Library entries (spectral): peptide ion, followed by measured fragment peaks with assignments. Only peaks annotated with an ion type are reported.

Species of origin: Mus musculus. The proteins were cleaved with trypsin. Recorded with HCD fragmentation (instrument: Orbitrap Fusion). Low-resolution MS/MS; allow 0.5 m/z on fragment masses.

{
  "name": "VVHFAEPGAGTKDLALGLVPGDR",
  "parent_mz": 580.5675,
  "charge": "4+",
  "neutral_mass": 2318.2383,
  "masses": [157.06, 175.14, 222.71, 308.20, 336.22, 347.18, 427.25, 444.25, 445.23, 483.32, 543.32, 683.39, 684.37, 713.44, 747.38, 832.68, 889.23, 1048.56, 1066.66, 1067.58],
  "heights": [9, 17, 37, 7, 11, 10, 6, 100, 27, 8, 13, 29, 13, 8, 15, 25, 9, 3, 5, 4],
  "annotation": ["y1-H2O", "y1", "y4^2", "a3", "b3", "y3", "y4-NH3", "y4", "y4 M+1", "b4", "y5", "b6", "b6 M+1", "y7", "b15^2", "b17^2", "b18^2", "b11-H2O", "b11", "b11 M+1"]
}
Reliability: firm, 99%

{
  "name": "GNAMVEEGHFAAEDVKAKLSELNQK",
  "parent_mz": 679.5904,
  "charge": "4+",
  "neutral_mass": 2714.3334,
  "masses": [129.08, 147.06, 155.01, 172.07, 226.14, 243.16, 374.21, 389.23, 456.20, 473.23, 502.34, 515.89, 629.34, 675.47, 705.57, 718.34, 742.64, 748.67, 781.69, 825.33, 831.46, 849.11, 896.18, 959.57, 993.24, 1030.63, 1031.63, 1122.55],
  "heights": [27, 6, 10, 26, 7, 25, 4, 5, 4, 4, 4, 7, 13, 10, 14, 10, 33, 38, 100, 39, 10, 35, 17, 8, 10, 9, 5, 15],
  "annotation": ["y1-H2O", "y1", "b2-NH3", "b2", "b3-NH3", "b3", "b4", "y3", "b5-NH3", "b5", "y4", "y9^2", "y11^2 or b18^3", "precursor-H2O^4", "y19^3", "y6", "y13-H2O^2 or y20-H2O^3", "y20^3", "y21^3", "y22^3", "y7", "y23^3", "y16^2", "y8", "y18^2", "y9", "y9 M+1", "y20^2"]
}
Reliability: firm, 99%

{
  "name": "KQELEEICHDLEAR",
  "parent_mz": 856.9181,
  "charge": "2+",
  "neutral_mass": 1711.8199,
  "masses": [175.11, 239.14, 240.13, 246.21, 257.05, 368.22, 375.18, 386.21, 471.35, 482.33, 488.36, 489.34, 499.35, 603.36, 611.37, 628.40, 664.44, 729.09, 740.36, 757.42, 793.11, 843.42, 848.27, 956.59, 957.57, 973.52, 1085.52, 1086.57, 1110.57, 1196.63, 1214.56, 1215.59, 1225.53, 1226.59, 1327.68, 1328.65, 1456.71, 1457.65],
  "heights": [24, 21, 29, 59, 27, 16, 10, 26, 11, 10, 57, 12, 23, 19, 8, 21, 9, 38, 34, 22, 84, 95, 100, 80, 33, 13, 81, 30, 10, 10, 81, 34, 29, 18, 52, 30, 40, 23],
  "annotation": ["y1", "b2-H2O", "b2-NH3", "y2", "b2", "b3-H2O", "y3", "b3", "a4", "b4-NH3", "y4", "y4 M+1", "b4", "y5", "b5-NH3", "b5", "y11^2", "y12^2", "y6", "b6", "y13^2", "y7", "precursor-H2O^2", "y8", "y8 M+1", "b8", "y9", "y9 M+1", "b9", "y10-H2O", "y10", "y10 M+1", "b10", "b10 M+1", "y11", "y11 M+1", "y12", "y12 M+1"]
}
Reliability: firm, 99%